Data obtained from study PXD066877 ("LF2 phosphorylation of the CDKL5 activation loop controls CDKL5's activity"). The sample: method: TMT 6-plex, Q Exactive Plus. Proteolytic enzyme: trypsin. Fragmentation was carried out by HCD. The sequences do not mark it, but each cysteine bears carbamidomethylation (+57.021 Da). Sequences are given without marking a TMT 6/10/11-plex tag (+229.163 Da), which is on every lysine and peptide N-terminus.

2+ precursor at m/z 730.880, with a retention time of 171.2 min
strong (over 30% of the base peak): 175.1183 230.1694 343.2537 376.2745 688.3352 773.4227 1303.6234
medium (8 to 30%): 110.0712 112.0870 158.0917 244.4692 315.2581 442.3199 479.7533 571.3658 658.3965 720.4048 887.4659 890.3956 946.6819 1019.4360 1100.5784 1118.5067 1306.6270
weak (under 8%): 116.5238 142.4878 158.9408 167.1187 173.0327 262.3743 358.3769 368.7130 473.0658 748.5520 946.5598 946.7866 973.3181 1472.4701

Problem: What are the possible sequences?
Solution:
- LVESDNAAAADR: confident, 99%

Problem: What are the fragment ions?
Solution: 688.3352 (y7+), 230.1694 (cleaved tag), 175.1183 (y1+), 343.2537 (b1+), 773.4227 (b5+), 315.2581 (a1+), 1019.4360 (y10+), 1118.5067 (y11+), 890.3956 (y9+), 1100.5784 (b9+), 442.3199 (b2+), 158.0917 (y1-NH3+), 887.4659 (b6+), 571.3658 (b3+), 112.0870 (Imm-R-NH3), 658.3965 (b4+)

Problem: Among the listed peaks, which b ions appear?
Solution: b1, b2, b3, b4, b5, b6 and b9.

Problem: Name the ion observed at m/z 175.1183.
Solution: The peak at m/z 175.1183 is the ion y1+, which here means the last residue (R), charge 1+.

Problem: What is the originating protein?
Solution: Uncharacterized protein (CHLRE_18g749797v5, A0A2K3CNK3), residues 1382 to 1393.

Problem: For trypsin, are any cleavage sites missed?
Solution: None.